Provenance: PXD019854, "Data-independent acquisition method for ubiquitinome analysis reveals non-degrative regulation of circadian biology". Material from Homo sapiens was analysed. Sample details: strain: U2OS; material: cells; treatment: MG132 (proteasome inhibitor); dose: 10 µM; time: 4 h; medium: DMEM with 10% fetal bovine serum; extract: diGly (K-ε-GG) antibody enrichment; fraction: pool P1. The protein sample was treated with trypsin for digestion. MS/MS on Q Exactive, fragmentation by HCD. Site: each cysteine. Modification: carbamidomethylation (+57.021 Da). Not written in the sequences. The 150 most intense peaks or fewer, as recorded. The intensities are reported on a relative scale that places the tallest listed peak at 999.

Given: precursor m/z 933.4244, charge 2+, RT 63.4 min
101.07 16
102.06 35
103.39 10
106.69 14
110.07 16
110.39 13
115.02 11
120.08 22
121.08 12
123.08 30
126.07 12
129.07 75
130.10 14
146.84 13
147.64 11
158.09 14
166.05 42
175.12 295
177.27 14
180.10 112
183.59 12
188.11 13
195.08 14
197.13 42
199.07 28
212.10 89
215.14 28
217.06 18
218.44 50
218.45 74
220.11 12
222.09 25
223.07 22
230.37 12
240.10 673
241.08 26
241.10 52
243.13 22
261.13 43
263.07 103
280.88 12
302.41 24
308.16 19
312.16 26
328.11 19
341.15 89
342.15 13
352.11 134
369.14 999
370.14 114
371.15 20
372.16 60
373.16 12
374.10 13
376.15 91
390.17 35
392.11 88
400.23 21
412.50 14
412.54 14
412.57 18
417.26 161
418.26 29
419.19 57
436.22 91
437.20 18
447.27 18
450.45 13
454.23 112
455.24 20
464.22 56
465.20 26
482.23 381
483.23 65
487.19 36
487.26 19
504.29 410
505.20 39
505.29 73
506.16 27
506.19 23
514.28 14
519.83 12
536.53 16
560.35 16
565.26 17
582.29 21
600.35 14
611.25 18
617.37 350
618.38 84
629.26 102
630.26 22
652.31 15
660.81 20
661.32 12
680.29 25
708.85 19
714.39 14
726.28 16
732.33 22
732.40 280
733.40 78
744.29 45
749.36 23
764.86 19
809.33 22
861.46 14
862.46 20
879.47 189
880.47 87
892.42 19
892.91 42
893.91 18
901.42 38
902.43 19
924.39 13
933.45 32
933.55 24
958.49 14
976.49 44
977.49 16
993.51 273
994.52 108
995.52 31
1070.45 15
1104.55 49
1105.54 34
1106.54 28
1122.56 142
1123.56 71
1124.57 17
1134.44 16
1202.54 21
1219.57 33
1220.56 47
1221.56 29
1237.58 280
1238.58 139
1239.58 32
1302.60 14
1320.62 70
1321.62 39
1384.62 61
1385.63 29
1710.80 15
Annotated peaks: 175.12 y1 +R, 417.26 y2 +K(+114.04), 504.29 y3 +S, 617.37 y4 +L, 732.40 y5 +D, 879.47 y6 +F, 993.51 y7 +N, 1122.56 y8 +E, 1237.58 y9 +D, 1384.62 y10 +M(+15.99), 749.36 y11 2+ +L, 240.10 b2 +(-17.03)-QQ, 369.14 b3 +E, 482.23 b4 +L, 629.26 b5 +M(+15.99), 744.29 b6 +D, 1134.44 b9 +ENF, 158.09 y1-NH3, 400.23 y2-NH3, 487.26 y3-NH3, 600.35 y4-NH3, 714.39 y5-H2O, 861.46 y6-H2O, 976.49 y7-NH3, 1104.55 y8-H2O, 1219.57 y9-H2O, 1220.56 y9-NH3, 1320.62 y10-CH4SO, 222.09 b2-H2O, 223.07 b2-NH3, 352.11 b3-NH3, 464.22 b4-H2O, 465.20 b4-NH3, 565.26 b5-CH4SO, 611.25 b5-H2O, 680.29 b6-CH4SO, 726.28 b6-H2O, 809.33 b7-CH4SO, 1070.45 b9-CH4SO, 212.10 a2, 341.15 a3, 454.23 a4, 215.14 internal EL-CO, 243.13 internal EL, 261.13 internal LM(+15.99), 263.07 internal M(+15.99)D, 372.16 internal ELM(+15.99)-H2O, 374.10 internal M(+15.99)DE-H2O, 376.15 internal LM(+15.99)D, 390.17 internal ELM(+15.99), 392.11 internal M(+15.99)DE, 505.20 internal ELM(+15.99)D, 506.16 internal M(+15.99)DEN, 506.19 internal DENF, 101.07 immonium Q, 102.06 immonium E, 120.08 immonium F, 241.10 b2 13C, 342.15 a3 13C, 370.14 b3 13C, 371.15 b3 13C2, 373.16 internal ELM(+15.99)-H2O 13C, 418.26 y2 13C, 455.24 a4 13C, 483.23 b4 13C, 505.29 y3 13C, 618.38 y4 13C, 630.26 b5 13C, 733.40 y5 13C, 880.47 y6 13C, 977.49 y7-NH3 13C, 994.52 y7 13C, 995.52 y7 13C2, 1123.56 y8 13C, 1124.57 y8 13C2, 1221.56 y9-NH3 13C, 1238.58 y9 13C, 1239.58 y9 13C2, 1321.62 y10-CH4SO 13C, 1385.63 y10 13C
Potential peptides:
#1 (-17.03)-QQELM(+15.99)DENFDLSK(+114.04)R, probability 99%
Monoisotopic mass: 1864.8261 Da; Explained intensity: 82%; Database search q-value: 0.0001; Protein's organism: Homo sapiens; Residues the ladder does not order: Q1-Q2